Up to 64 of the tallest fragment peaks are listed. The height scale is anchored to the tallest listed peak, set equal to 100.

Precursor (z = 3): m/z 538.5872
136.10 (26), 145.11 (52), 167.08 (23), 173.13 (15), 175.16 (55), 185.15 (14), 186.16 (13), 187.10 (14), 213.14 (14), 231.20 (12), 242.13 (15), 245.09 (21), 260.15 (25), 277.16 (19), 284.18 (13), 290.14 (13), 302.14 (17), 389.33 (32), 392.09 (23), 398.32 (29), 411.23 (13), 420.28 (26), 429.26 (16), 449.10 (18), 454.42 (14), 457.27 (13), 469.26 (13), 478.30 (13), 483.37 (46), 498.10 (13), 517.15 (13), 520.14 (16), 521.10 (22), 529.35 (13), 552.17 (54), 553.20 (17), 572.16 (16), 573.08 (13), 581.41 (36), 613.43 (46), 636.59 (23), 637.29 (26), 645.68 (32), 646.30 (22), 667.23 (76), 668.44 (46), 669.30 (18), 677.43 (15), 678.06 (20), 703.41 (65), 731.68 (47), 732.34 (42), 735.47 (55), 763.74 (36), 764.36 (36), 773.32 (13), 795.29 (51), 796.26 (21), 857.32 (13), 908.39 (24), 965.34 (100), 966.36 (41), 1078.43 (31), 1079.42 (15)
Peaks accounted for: 175.16 = y_1+ +R, 290.14 = y_2+ +D, 389.33 = y_3+ +V, 552.17 = y_4+ +Y, 667.23 = y_5+ +D, 795.29 = y_6+ +K, 398.32 = y_6++, 908.39 = y_7+ +L, 965.34 = y_8+ +G, 483.37 = y_8++, 1078.43 = y_9+ +I, 678.06 = y_11++ +EM[Oxidation], 735.47 = y_12++ +D, 764.36 = y_13++ +G, 145.11 = b_2+ +SG, 260.15 = b_3+ +D, 242.13 = b_3-H2O+, 613.43 = y_10++ or b_11++, 136.10 = imm Y, 553.20 = y_4+ isotope, 796.26 = y_6+ isotope, 966.36 = y_8+ isotope, 1079.42 = y_9+ isotope
ID: SGDEM[Oxidation]IGLKDYVDR
Match confidence: almost certain
Intensity explained: 51%; Bonds covered: 12 of 13; Measured neutral mass: 1612.740 Da; Order taken from the database: E4-M5

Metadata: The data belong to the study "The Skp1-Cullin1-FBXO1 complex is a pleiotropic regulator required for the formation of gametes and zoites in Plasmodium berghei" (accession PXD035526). Species: Plasmodium berghei anka. Sample conditions: strain: ANKA; extract: anti-HA co-immunoprecipitation. Expect fragment mass errors of up to 0.5 m/z.